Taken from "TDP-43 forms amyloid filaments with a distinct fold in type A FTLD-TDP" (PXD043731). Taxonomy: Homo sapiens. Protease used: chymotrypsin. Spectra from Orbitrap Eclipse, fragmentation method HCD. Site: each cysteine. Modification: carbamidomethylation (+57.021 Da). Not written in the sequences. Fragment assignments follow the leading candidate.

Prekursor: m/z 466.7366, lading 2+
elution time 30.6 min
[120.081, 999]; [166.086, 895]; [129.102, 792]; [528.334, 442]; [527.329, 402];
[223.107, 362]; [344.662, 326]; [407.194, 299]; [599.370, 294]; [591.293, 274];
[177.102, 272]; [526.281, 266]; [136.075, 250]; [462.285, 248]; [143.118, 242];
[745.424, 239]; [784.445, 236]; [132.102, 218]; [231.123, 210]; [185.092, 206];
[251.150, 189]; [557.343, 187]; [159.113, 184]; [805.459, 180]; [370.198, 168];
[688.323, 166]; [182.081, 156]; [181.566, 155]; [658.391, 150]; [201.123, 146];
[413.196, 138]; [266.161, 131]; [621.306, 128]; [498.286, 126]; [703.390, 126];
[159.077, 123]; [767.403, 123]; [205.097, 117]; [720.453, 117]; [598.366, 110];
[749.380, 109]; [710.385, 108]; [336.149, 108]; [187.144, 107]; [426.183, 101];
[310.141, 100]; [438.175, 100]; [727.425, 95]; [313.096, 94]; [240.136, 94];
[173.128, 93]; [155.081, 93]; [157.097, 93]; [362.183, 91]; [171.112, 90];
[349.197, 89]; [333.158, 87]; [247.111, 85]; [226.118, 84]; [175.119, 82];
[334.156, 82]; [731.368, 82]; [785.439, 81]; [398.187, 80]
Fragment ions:
y1 +F: 166.09
y2 +G: 223.11
y3 +S: 310.14
y4 +P: 407.19
b2 +KH: 266.16
b3 +M(ox): 413.20
b4 +L: 526.28
y2-H2O: 205.10
b3-CH4SO: 349.20
b4-CH4SO: 462.29
b7-CH4SO: 703.39
b7-H2O: 749.38
a4: 498.29
internal HM(ox)L: 398.19
F immonium: 120.08
First choice: KHM(ox)LPSGF
Confidence in the match: almost certain, 99%
Modified residues: oxidation on M3 | Molecular formula: C42H65N11O11S | Mass error: +0.1 ppm | Matched intensity: 32% | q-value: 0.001 | Measured neutral mass: 931.459 Da | Cleavage: one end was not made by the enzyme